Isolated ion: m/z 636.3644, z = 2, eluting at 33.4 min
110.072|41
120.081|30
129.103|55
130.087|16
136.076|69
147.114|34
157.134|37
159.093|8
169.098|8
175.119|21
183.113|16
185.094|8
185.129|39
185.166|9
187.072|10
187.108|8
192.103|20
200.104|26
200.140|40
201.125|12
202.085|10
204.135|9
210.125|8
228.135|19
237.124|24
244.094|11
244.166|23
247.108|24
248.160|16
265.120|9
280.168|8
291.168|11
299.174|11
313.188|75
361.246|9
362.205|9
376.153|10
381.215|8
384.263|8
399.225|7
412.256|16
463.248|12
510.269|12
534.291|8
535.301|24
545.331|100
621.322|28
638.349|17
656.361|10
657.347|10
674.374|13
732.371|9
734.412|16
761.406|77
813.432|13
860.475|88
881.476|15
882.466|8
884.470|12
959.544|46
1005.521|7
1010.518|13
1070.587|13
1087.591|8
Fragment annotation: 147.114 is y1 | 248.160 is y2 | 361.246 is y3 | 545.331 is y5 | 674.374 is y6 | 761.406 is y7 | 860.475 is y8 | 959.544 is y9 | 185.129 is b2 | 313.188 is b3 | 412.256 is b4 | 129.103 is y1-H2O | 130.087 is y1-NH3 | 656.361 is y6-H2O | 657.347 is y6-NH3 | 535.301 is y10-H2O^2 | 157.134 is a2 | 384.263 is a4 | 169.098 is int VS-H2O | 183.113 is int SL-H2O | 185.094 is int PS | 187.108 is int VS | 200.104 is int AQ | 200.140 is int QV-CO | 201.125 is int SL | 228.135 is int QV | 299.174 is int AQV | 399.225 is int PSLT
Assignment: LAQVVSEPSLTK
Confidence: near certain, 99%
Competing matches: nothing close
Mass error: +0.8 ppm
Bond coverage: 9 of 11
Stretches of unproven order: L1-A2, P8-S9

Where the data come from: Digestion was done with trypsin. Note that fragmentation was by HCD.